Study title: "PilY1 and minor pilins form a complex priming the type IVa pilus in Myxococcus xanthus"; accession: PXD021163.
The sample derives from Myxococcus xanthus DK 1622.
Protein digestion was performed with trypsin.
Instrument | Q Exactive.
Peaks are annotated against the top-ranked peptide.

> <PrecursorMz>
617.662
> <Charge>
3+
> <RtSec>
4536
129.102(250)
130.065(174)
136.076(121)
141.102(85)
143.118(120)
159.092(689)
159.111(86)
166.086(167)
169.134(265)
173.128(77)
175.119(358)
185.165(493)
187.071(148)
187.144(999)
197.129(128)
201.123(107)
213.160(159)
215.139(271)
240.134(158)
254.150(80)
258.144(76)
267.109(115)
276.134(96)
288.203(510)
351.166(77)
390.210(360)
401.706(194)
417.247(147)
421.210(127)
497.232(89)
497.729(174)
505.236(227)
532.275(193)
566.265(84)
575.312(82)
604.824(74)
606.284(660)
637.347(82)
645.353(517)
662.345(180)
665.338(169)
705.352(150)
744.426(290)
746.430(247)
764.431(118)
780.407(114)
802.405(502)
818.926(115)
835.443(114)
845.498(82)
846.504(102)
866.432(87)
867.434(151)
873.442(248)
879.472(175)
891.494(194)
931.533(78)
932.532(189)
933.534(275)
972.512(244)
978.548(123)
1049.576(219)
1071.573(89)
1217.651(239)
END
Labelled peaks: 159.092 imm(W); 173.128 internal VT-CO; 175.119 y1; 187.071 internal DA; 187.144 a2; 197.129 b2-H2O; 201.123 internal VT; 215.139 b2; 267.109 internal EH; 390.210 y4; 401.706 y8²⁺; 505.236 y5; 604.824 y12²⁺; 606.284 y6; 705.352 y7; 780.407 b6; 802.405 y8; 818.926 y15²⁺; 873.442 y9; 879.472 b7; 972.512 y10; 978.548 b8; 1049.576 b9; 1071.573 y11
Candidates, best first:
1. TLWLEHVVAPVTDASGR (confidence 99%)
Modifications: none | Backbone bonds with an ion: 11 of 16 | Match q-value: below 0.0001 | From protein: histidine kinase (MXAN_0195, Q1DFU6) | Location: 421-437 | Residues the ladder does not order: T1-L2, W3-E5, A14-G16